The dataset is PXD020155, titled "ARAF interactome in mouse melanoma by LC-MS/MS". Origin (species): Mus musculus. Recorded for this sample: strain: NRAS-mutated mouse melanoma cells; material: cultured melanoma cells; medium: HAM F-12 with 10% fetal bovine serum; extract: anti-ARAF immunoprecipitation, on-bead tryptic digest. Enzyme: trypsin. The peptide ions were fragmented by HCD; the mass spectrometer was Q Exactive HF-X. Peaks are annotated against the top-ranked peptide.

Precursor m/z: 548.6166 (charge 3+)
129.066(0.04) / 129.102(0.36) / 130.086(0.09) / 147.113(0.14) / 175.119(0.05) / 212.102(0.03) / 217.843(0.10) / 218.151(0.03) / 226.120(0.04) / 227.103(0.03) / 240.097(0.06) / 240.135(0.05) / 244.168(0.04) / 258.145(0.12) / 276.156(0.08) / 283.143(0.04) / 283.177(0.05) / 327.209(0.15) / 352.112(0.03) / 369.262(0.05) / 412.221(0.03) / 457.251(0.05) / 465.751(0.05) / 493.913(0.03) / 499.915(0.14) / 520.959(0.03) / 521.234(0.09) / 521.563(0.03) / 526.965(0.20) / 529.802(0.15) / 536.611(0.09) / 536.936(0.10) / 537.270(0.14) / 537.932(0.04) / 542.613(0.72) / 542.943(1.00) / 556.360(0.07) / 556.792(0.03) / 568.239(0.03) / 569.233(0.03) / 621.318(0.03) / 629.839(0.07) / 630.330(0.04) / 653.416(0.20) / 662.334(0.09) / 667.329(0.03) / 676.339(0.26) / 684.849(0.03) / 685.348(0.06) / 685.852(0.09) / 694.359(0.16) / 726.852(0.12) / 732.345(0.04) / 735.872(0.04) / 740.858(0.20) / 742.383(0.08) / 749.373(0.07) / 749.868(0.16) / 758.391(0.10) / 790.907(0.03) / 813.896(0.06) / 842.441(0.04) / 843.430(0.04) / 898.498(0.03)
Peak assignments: precursor-NH3^3+ = 542.943, precursor-H2O^3+ = 542.613, y1-H2O = 129.102, b11-NH3^2+ = 676.339, b12-NH3^2+ = 740.858, y12-NH3^2+ = 749.868, y11^2+ = 694.359, y8^2+ = 529.802, y1 = 147.113, y2-H2O = 258.145, y12^2+ = 758.391, y1-NH3 = 130.086, y11-NH3^2+ = 685.852, y2 = 276.156, y10^2+ = 629.839, b12^2+ = 749.373, b2-NH3 = 240.097, y11-H2O^2+ = 685.348, b5-H2O = 568.239, b11^2+ = 684.849, y10-NH3^2+ = 621.318
Ranking:
1. QQEAELRRVEEEK: very strong, 99%
Chemical formula: C67H114N22O26 | Error: +0.3 ppm | Explained intensity: 59% | Bonds covered: 6 of 12 | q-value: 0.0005 | Protein: A-kinase anchoring protein 17A (Akap17a, A0AAA9WW07) | Protein's organism: Mus musculus | Observed mass: 1642.828 Da | Order taken from the database: A4-E5, L6-E11